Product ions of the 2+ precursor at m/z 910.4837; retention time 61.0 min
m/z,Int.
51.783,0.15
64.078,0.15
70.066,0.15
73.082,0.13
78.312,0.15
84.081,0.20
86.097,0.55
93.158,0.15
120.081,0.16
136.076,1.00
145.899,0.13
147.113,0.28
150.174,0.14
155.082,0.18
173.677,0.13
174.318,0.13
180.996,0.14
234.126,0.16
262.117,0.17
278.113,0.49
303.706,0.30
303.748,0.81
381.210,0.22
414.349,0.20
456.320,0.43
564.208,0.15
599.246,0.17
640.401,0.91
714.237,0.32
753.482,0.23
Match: SSYNFSAGPGVLPSPVIK
ID confidence: 90%
PTMs: none
Intensity explained: 61%
Bonds covered: 5 of 17
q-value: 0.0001
Protein match: Phosphoserine aminotransferase (serC, A0ABM9MP17)
Protein positions: 14-31
Organism: Fructobacillus tropaeoli
Neutral mass: 1818.953 Da
Residues the ladder does not order: S1-F5, S6-V11, P13-S14, P15-I17
Peaks accounted for: 136.076 [immonium Y]; 640.401 [y6]; 86.097 [immonium L/I]; 278.113 [YN internal]; 456.320 [y4]; 147.113 [y1]; 753.482 [y7]; 381.210 [PSPV internal]; 84.081 [immonium K-NH3]; 155.082 [GP internal]; 599.246 [b5]; 262.117 [NF internal]; 120.081 [immonium F]; 70.066 [immonium P]

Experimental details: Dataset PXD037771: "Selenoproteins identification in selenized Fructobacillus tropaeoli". Taxonomy: Fructobacillus tropaeoli. Sample conditions: strain: CRL 2034; material: cell-free extract; medium: MRSf; time: 24 h growth; extract: size-exclusion chromatography selenium peak fraction, trypsin digest. enzyme=trypsin. Mass spectrometer: Q Exactive HF. Fragmentation method: HCD.